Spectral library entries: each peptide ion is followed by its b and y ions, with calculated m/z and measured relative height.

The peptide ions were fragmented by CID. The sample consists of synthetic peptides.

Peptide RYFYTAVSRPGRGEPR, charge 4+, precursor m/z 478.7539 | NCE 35
175.119 (43) y1; 201.111 (2) y3^2; 234.124 (2) b3^2; 272.172 (234) y2; 307.672 (3) y5^2
308.842 (3) y8^3; 315.655 (3) b4^2; 320.172 (7) b2; 336.183 (9) y6^2; 337.853 (7) y9^3
366.179 (8) b5^2; 370.876 (14) y10^3; 382.201 (9) b9^3; 384.709 (63) y7^2; 394.555 (12) y11^3
401.214 (15) y3; 401.698 (39) b6^2; 428.237 (23) y12^3; 451.232 (37) b7^2; 458.236 (96) y4
462.760 (516) y8^2; 467.240 (124) b3; 485.593 (37) b12^3; 494.748 (10) b8^2; 504.600 (16) b13^3
506.276 (27) y9^2; 531.615 (70) y14^3; 547.615 (999) b14^3; 555.810 (26) y10^2; 572.799 (31) b9^2
579.966 (49) b15^3; 585.969 (154) y15^3; 591.329 (36) y11^2; 614.337 (18) y5; 621.325 (11) b10^2
630.303 (53) b4; 641.852 (12) y12^2; 671.358 (6) y6; 723.384 (28) y13^2; 727.886 (2) b12^2
731.351 (16) b5; 756.397 (1) b13^2; 768.411 (11) y7; 796.918 (12) y14^2; 802.388 (54) b6
869.445 (1) b15^2; 901.457 (5) b7; 988.489 (2) b8; 1011.544 (1) y9

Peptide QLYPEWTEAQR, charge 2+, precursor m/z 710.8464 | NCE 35
242.150 (81) b2; 302.656 (1) y5^2; 303.178 (19) y2; 374.215 (67) y3; 405.213 (349) b3
460.217 (1) y7^2; 502.266 (5) b4; 503.257 (101) y4; 508.743 (999) y8^2; 590.275 (384) y9^2
604.305 (283) y5; 631.309 (13) b5; 646.817 (15) y10^2; 790.384 (227) y6; 817.388 (26) b6
918.436 (11) b7; 919.427 (55) y7; 1016.480 (947) y8; 1047.478 (12) b8; 1118.515 (5) b9
1179.543 (226) y9; 1246.574 (9) b10; 1292.627 (3) y10

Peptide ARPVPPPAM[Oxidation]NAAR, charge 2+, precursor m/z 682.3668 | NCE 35
228.146 (287) b2; 246.156 (14) y2; 317.193 (15) y3; 325.158 (24) y6^2; 325.198 (24) b3
358.216 (15) b7^2; 373.684 (10) y7^2; 422.211 (33) y8^2; 424.267 (210) b4; 431.236 (47) y4
467.252 (18) b9^2; 470.737 (242) y9^2; 520.271 (7) y10^2; 521.319 (20) b5; 524.274 (23) b10^2
559.792 (92) b11^2; 568.798 (65) y11^2; 578.271 (27) y5; 595.311 (35) b12^2; 618.372 (68) b6
646.848 (70) y12^2; 715.425 (8) b7; 746.361 (14) y7; 786.462 (38) b8; 843.414 (35) y8
933.497 (30) b9; 940.467 (280) y9; 1039.535 (11) y10; 1047.540 (17) b10; 1118.578 (41) b11
1136.588 (999) y11; 1189.615 (153) b12

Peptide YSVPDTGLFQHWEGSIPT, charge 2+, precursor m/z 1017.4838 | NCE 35
330.202 (21) y3; 350.171 (21) b3; 417.234 (5) y4; 447.224 (5) b4; 474.256 (47) y5
527.751 (11) y9^2; 562.251 (31) b5; 603.298 (18) y6; 623.299 (6) b11^2; 686.338 (13) y12^2
716.338 (8) b12^2; 720.320 (18) b7; 789.378 (81) y7; 833.404 (56) b8; 842.902 (645) y15^2
926.437 (87) y8; 935.952 (22) y17^2; 957.955 (181) b17^2; 980.472 (30) b9; 1054.495 (44) y9
1108.531 (13) b10; 1201.564 (90) y10; 1245.590 (176) b11; 1314.648 (9) y11; 1371.669 (20) y12
1431.669 (40) b12; 1472.717 (63) y13; 1560.712 (130) b13; 1587.744 (9) y14; 1617.733 (18) b14
1684.797 (53) y15; 1704.765 (58) b15; 1817.849 (999) b16

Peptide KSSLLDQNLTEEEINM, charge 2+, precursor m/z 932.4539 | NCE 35
264.101 (31) y2; 303.166 (1) b3; 377.185 (75) y3; 416.250 (40) b4; 500.277 (6) b9^2
506.228 (50) y4; 529.334 (206) b5; 615.322 (51) b11^2; 635.271 (57) y5; 644.361 (167) b6
679.844 (98) b12^2; 744.365 (733) b13^2; 764.313 (85) y6; 772.420 (170) b7; 800.907 (596) b14^2
857.928 (999) b15^2; 865.361 (177) y7; 886.463 (151) b8; 978.445 (50) y8; 999.547 (419) b9
1092.488 (76) y9; 1100.595 (222) b10; 1220.546 (103) y10; 1229.637 (349) b11; 1335.573 (129) y11
1358.680 (246) b12; 1448.657 (37) y12; 1487.722 (285) b13; 1561.741 (15) y13; 1600.807 (582) b14
1648.773 (5) y14

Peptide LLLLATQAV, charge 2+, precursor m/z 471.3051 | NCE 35
189.123 (37) y2; 227.175 (136) b2; 317.182 (113) y3; 340.259 (223) b3; 418.230 (999) y4
453.344 (815) b4; 489.267 (272) y5; 524.381 (956) b5; 602.351 (111) y6; 625.428 (200) b6
715.435 (81) y7; 753.487 (109) b7; 824.524 (280) b8; 828.519 (9) y8

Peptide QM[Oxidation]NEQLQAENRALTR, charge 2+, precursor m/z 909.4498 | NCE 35
276.101 (16) b2; 276.167 (16) y2; 389.251 (26) y3; 390.144 (39) b3; 430.241 (7) y7^2
460.288 (123) y4; 465.759 (9) y8^2; 519.187 (33) b4; 529.789 (34) y9^2; 586.331 (61) y10^2
616.389 (51) y5; 647.245 (108) b5; 650.360 (999) y11^2; 715.328 (134) b12^2; 730.432 (767) y6
760.329 (22) b6; 771.870 (251) b13^2; 771.903 (251) y13^2; 822.394 (84) b14^2; 845.420 (434) y14^2
888.388 (87) b7; 930.512 (87) y8; 959.425 (21) b8; 1058.570 (75) y9; 1088.468 (121) b9
1171.654 (33) y10; 1202.511 (15) b10; 1299.713 (75) y11; 1358.612 (46) b11; 1428.755 (19) y12
1429.649 (12) b12; 1542.733 (56) b13; 1542.798 (56) y13; 1643.781 (45) b14

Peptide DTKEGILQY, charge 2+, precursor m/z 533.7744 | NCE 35
182.081 (466) y1; 217.082 (140) b2; 266.124 (4) b5^2; 310.140 (340) y2; 345.177 (114) b3
379.208 (75) b7^2; 423.224 (662) y3; 425.737 (214) y7^2; 443.237 (518) b8^2; 474.219 (112) b4
476.261 (39) y8^2; 536.308 (1) y4; 593.329 (82) y5; 644.325 (782) b6; 722.372 (273) y6
757.409 (633) b7; 850.467 (418) y7; 885.468 (999) b8; 951.515 (1) y8

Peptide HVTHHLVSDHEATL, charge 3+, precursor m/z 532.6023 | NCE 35
233.150 (189) y2; 237.135 (109) b2; 238.124 (39) b4^2; 304.187 (50) y3; 306.654 (511) b5^2
338.182 (52) b3; 343.161 (50) y6^2; 363.196 (871) b6^2; 412.730 (302) b7^2; 433.229 (89) y4
436.211 (41) y8^2; 456.246 (207) b8^2; 475.241 (565) b4; 492.753 (70) y9^2; 561.283 (211) y10^2
570.288 (46) y5; 582.289 (234) b10^2; 612.300 (153) b5; 646.810 (408) b11^2; 680.336 (298) y12^2
682.329 (999) b12^2; 685.315 (19) y6; 725.384 (220) b6; 729.870 (199) y13^2; 732.853 (490) b13^2
772.347 (197) y7; 824.453 (41) b7; 871.416 (337) y8; 911.485 (2) b8; 984.500 (142) y9
1026.512 (45) b9; 1121.559 (10) y10

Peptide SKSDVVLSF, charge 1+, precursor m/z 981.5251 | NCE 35
303.166 (11) b3; 366.202 (11) y3; 418.193 (58) b4; 465.271 (7) y4; 517.262 (184) b5
564.339 (6) y5; 616.330 (456) b6; 679.366 (5) y6; 729.414 (999) b7; 766.398 (13) y7
816.446 (795) b8; 894.493 (5) y8